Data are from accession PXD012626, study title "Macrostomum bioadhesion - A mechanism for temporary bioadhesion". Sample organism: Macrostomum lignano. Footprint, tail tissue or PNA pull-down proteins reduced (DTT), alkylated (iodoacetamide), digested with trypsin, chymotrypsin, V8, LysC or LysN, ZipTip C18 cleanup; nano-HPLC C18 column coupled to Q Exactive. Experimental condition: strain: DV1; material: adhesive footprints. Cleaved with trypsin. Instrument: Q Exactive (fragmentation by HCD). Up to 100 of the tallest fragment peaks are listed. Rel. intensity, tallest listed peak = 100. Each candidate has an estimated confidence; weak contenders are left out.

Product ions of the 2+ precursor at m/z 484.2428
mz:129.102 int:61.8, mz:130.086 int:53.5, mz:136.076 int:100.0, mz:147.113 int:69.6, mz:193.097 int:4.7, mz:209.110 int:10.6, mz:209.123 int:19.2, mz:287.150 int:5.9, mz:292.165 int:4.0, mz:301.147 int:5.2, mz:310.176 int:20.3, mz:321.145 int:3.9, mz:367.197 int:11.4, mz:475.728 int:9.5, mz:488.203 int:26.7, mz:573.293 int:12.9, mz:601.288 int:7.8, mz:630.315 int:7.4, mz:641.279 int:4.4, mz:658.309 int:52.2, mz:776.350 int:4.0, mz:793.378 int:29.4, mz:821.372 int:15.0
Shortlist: {"RC(cam)GNLGYK": "high, 95%"}
PTMs: carbamidomethylation on C2; Theoretical neutral mass: 966.4705 Da; Explained intensity: 92%; Bond coverage: 4 of 7; Neutral mass: 966.471 Da
Fragment assignments:
| m/z | ion |
|---|---|
| 147.113 | y1+ |
| 310.176 | y2+ |
| 367.197 | y3+ |
| 488.203 | b4+ |
| 601.288 | b5+ |
| 301.147 | b5++ |
| 658.309 | b6+ |
| 821.372 | b7+ |
| 129.102 | y1-H2O+ |
| 130.086 | y1-NH3+ |
| 292.165 | y2-H2O+ |
| 641.279 | b6-NH3+ |
| 321.145 | b6-NH3++ |
| 573.293 | a5+ |
| 630.315 | a6+ |
| 793.378 | a7+ |
| 475.728 | precursor-NH3++ |
| 136.076 | imm(Y) |